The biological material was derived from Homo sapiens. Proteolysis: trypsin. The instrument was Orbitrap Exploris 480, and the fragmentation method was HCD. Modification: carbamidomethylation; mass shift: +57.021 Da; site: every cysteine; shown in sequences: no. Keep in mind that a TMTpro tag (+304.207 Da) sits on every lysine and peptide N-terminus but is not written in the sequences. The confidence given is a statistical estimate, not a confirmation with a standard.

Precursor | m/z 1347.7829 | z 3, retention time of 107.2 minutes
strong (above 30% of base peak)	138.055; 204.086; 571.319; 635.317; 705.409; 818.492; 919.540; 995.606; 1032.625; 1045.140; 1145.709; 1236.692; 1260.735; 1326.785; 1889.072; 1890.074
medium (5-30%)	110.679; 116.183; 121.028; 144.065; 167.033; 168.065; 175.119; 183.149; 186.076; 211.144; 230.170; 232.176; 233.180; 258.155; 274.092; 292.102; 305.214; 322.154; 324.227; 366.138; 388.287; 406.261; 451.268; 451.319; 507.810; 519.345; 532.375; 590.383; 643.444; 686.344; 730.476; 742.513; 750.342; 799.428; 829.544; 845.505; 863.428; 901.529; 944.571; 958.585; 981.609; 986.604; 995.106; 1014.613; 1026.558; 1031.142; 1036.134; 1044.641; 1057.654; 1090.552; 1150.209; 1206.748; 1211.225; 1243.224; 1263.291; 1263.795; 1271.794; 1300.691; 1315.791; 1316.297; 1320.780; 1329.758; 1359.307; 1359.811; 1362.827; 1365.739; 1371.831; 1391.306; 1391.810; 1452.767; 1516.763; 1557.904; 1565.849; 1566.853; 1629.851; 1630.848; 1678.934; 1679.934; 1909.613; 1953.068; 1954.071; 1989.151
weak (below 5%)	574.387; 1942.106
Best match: TLADLTLLDSPIKVPLLLSEPINIIDALEM(+15.99)R, probability 0.99
Calculated monoisotopic mass: 4040.3344 Da
Precursor mass error: -1.9 ppm
Intensity explained: 69%
Backbone bonds with an ion: 22 of 30
Species: Homo sapiens
Order not shown by the fragments: S10-I12, P15-L16, S19-E20, P21-I22, N23-I24, A27-E29
Ion assignments: b13²⁺ = 995.606 | b14²⁺ = 1045.140 | b4 = 705.409 | b9 = 1260.735 | y17-CH4SO isotope = 1890.074 | y5-CH4SO = 571.319 | b6 = 919.540 | b5 = 818.492 | y5 = 635.317 | y11-CH4SO = 1236.692 | y17-CH4SO = 1889.072 | b7 = 1032.625 | b8 = 1145.709 | b1 = 406.261 | b3 = 590.383 | b2 = 519.345 | y17 isotope = 1954.071 | y11 = 1300.691 | whole tag = 305.214 | internal PIKV = 742.513 | y13-CH4SO = 1452.767 | internal SPIK = 730.476 | y22-CH4SO²⁺ isotope = 1359.811 | y17 = 1953.068 | y1 = 175.119 | y14-CH4SO isotope = 1566.853 | b7-H2O = 1014.613 | y22²⁺ isotope = 1391.810 | y14-CH4SO = 1565.849 | b16²⁺ = 1150.209 | b18²⁺ isotope = 1263.795 | y13 = 1516.763 | internal PIK = 643.444 | y2-CH4SO = 258.155 | b17²⁺ = 1206.748 | b6-H2O = 901.529 | y14 isotope = 1630.848 | y15-CH4SO isotope = 1679.934 | b14-H2O²⁺ = 1036.134 | y2 = 322.154 | y12-CH4SO = 1365.739 | b10-H2O = 1329.758 | b12 = 1557.904 | internal KV = 532.375 | y7-CH4SO = 799.428 | y6 = 750.342 | y15-CH4SO = 1678.934 | y7 = 863.428 | internal PI = 211.144 | y22-CH4SO²⁺ = 1359.307 | internal PI-CO = 183.149 | y9-CH4SO = 1026.558 | y14 = 1629.851 | y6-CH4SO = 686.344 | y9 = 1090.552 | b20-NH3²⁺ = 1362.827 | internal PLL = 324.227 | b13-H2O²⁺ = 986.604 | y22²⁺ = 1391.306 | b18²⁺ = 1263.291